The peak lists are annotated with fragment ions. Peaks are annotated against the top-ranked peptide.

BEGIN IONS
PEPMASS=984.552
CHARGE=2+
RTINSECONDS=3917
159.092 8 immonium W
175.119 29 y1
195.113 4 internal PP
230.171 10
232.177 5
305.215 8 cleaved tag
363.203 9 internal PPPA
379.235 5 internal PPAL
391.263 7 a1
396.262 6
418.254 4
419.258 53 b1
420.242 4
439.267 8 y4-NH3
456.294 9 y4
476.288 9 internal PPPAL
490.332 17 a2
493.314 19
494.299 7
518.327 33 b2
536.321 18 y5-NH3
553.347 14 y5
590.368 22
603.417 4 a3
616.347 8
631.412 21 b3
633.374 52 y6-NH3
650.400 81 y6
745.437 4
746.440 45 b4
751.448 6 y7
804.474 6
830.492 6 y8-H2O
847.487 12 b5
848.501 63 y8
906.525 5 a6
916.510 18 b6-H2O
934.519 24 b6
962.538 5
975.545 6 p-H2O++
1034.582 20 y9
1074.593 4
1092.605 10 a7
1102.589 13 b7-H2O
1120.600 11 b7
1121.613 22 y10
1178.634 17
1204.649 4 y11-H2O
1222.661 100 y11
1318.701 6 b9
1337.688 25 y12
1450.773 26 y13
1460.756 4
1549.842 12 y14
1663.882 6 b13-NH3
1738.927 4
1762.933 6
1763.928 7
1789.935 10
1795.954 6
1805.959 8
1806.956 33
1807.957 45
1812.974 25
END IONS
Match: (tmtpro)-NVLDTSWPTPPPALR - 0.99
Modifications: a TMTpro tag on the N-terminus
Intensity explained: 75%
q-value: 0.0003
Source protein: Unconventional myosin-Ic (Myo1c, Q9WTI7)
Position in protein: 827-841
Taxon: Mus musculus
Stretches of unproven order: P12-L14

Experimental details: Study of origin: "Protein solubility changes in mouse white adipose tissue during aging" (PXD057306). In terms of species, the sample is from Mus musculus. The study examines how protein solubility (the insoluble proteome) changes in mouse white adipose tissue with aging. Soluble and insoluble tissue fractions were labeled with 18-plex TMT, pooled into one mix, and analyzed as a series of basic pH reverse phase fractions. Experimental condition: run type: fraction series; material: white adipose tissue; fraction: basic pH reverse phase fraction 40. Digested with trypsin. Fragment spectra were generated by HCD and measured on Q Exactive HF.